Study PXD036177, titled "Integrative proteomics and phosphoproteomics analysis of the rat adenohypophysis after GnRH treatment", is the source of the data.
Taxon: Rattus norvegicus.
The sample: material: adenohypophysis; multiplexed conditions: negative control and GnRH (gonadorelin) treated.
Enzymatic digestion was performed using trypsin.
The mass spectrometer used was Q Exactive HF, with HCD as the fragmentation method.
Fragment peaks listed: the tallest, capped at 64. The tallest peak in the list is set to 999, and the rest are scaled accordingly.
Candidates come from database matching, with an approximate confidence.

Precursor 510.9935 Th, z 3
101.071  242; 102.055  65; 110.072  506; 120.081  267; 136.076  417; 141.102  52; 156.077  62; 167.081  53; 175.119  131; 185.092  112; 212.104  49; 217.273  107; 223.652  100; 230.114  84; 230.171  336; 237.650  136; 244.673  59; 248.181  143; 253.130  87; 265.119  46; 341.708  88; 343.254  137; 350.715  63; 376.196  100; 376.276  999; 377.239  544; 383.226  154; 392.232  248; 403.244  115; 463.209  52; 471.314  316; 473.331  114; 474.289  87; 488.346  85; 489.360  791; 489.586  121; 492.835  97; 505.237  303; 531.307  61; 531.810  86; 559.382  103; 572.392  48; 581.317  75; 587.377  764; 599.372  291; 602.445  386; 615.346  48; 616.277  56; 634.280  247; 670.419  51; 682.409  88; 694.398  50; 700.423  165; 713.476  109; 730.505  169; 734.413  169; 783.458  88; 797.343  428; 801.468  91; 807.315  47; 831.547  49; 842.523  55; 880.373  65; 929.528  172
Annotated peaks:
y1 +K(tmt): 376.28
y2 +I: 489.36
y3 +L: 602.45
y4 +Q: 730.51
y5 +T: 831.55
b1 +(tmt)-L: 343.25
b2 +Q: 471.31
b3 +Q: 599.37
b4 +T: 700.42
b5 +T: 801.47
b6 +Q: 929.53
y4-17: 713.48
b4-18: 682.41
b5-18: 783.46
immonium Q: 101.07
cleaved tag: 230.17
Peptide call: (tmt)-LQQTTQLIK(tmt)
Confidence: 0.99
Not ruled out: none found
Molecular formula: C63[13C]8H125N15[15N]2O19
Mass error: +2.6 ppm
Intensity explained: 39%
Neutral mass: 1529.959 Da
Another precursor seems to contribute: (tmt)-FPLM(ox)YEENSR [z=3] - y1 175.12, y3 376.20, b2 474.29, y4 505.24, b3 587.38, y5 634.28, b4 734.41, y6 797.34